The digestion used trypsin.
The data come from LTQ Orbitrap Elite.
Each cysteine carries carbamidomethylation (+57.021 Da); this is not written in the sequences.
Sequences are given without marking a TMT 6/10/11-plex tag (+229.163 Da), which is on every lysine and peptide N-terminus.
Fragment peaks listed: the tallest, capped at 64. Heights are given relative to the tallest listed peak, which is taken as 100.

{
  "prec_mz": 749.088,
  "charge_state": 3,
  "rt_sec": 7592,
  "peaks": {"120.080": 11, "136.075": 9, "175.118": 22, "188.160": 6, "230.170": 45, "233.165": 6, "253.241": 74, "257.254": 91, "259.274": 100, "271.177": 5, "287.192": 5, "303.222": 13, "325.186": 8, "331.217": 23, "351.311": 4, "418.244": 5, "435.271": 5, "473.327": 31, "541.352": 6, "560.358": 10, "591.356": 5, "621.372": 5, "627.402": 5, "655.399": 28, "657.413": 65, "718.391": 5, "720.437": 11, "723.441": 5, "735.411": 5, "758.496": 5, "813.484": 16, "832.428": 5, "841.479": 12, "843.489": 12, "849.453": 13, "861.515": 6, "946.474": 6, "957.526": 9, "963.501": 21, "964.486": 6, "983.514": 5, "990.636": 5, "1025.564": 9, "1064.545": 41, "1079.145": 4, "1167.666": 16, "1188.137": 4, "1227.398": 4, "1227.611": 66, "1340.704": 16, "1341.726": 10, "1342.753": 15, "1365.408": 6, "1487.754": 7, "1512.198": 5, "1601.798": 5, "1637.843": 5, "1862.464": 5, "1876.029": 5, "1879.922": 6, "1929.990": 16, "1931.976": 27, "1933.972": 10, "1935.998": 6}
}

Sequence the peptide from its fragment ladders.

Precursor (3+) at m/z 749.088: neutral mass 2244.242 Da.

With water plus a proton (19.018) as the starting point, the y ladder from the C-terminus reads:
y1 175.118: +156.100 = R
y3 435.271: +260.153 = a gap, perhaps F + L/I
y5 621.372: +186.101 = a gap, perhaps S + V
y6 735.411: +114.039 = N
y7 849.453: +114.042 = N
y8 963.501: +114.048 = N
y9 1064.545: +101.044 = T
y10 1227.611: +163.066 = Y
y11 1340.704: +113.093 = L/I
y12 1487.754: +147.050 = F
y13 1601.798: +114.044 = N
Difference between MH+ and the last y ion: 643.45 = a gap, perhaps G + K(+229.16), after taking off the terminal +229.16

b series, read from the N-terminus, starting from a proton (1.007):
b1 287.192: +286.185 = G with the terminal +229.16
b3 758.496: +471.304 = a gap, perhaps K(+229.16) + N

Given the precursor mass, the b ion at 287.192 and the y ion at 1601.798 break bonds that are 357.27 apart: K(+229.16)

From these steps alone: GKNFLYTNNN[186.101][260.153]R. L stands for leucine or isoleucine, which have the same mass.

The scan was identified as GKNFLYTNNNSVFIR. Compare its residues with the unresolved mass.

- SV: calculated 186.100, observed 186.101
- FI: calculated 260.152, observed 260.153
Total: 2244.242 Da calculated, 2244.242 Da from the precursor.

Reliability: 99%
Peak assignments: immonium F at 120.080, immonium Y at 136.075, y1 at 175.118, cleaved tag at 230.170, y2-NH3 at 271.177, b1 at 287.192, y3-NH3 at 418.244, y3 at 435.271, b6 2+ at 591.356, y5 at 621.372, y6-NH3 at 718.391, y6 at 735.411, b3 at 758.496, y7-NH3 at 832.428, y7 at 849.453, y8-NH3 at 946.474, y8 at 963.501, y9 at 1064.545, y10 at 1227.611, y11 at 1340.704, y12 at 1487.754, y13 at 1601.798
Another precursor seems to contribute: TPINWPSPK, charge 2, m/z 749.45; its peaks: y2 at 473.327, b3 at 541.352, y3 at 560.358, b4 at 655.399, y4 at 657.413, b5 at 841.479, y5 at 843.489, b7 at 1025.564, y8 at 1167.666